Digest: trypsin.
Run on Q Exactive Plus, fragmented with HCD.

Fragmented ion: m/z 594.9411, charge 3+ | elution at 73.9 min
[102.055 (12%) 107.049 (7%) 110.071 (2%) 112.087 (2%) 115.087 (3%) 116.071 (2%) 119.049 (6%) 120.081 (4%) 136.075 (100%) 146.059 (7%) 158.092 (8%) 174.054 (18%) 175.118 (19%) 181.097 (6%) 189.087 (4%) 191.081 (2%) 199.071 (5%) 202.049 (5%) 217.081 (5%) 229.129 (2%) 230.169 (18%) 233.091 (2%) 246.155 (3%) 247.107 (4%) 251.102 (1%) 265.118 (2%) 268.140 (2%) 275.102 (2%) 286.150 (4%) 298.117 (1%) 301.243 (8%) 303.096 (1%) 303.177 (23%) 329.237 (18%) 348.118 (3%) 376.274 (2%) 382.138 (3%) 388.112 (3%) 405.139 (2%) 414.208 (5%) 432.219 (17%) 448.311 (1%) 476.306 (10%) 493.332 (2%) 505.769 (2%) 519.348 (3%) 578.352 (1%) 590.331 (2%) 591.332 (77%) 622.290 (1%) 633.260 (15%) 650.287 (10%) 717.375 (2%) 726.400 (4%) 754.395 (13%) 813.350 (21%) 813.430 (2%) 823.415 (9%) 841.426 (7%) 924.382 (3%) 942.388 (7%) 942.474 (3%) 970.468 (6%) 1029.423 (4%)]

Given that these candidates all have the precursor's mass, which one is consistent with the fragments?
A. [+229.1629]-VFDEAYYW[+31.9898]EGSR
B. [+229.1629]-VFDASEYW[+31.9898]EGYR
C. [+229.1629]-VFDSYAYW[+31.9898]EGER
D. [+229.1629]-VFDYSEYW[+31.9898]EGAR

Answer: D
The b and y ions that match come to 4 for A, 4 for B, 7 for C and 14 for D.

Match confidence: high, 90%
Annotation: immonium Y (136.075), b3 (591.332), y3 (303.177), y6 (813.350), y1 (175.118), b1 (329.237), tag ion (230.169), y4 (432.219), y5-17 (633.260), b4 (754.395), immonium E (102.055), b2 (476.306), y5 (650.287), b5-18 (823.415), a1 (301.243), y1-17 (158.092), y7 (942.388), b5 (841.426), b6 (970.468), y4-18 (414.208), int(SE) (217.081), int(SE-18) (199.071), immonium F (120.081), a4 (726.400), int(SE-28) (189.087), y8 (1029.423), y3-17 (286.150), y7-18 (924.382), int(W[+31.9898]E) (348.118), int(YW[+31.9898]) (382.138), y2 (246.155), a6 (942.474), y2-17 (229.129), int(YS-18) (233.091), a5 (813.430), int(W[+31.9898]EG) (405.139), immonium R-17 (112.087), a2 (448.311), int(YS) (251.102)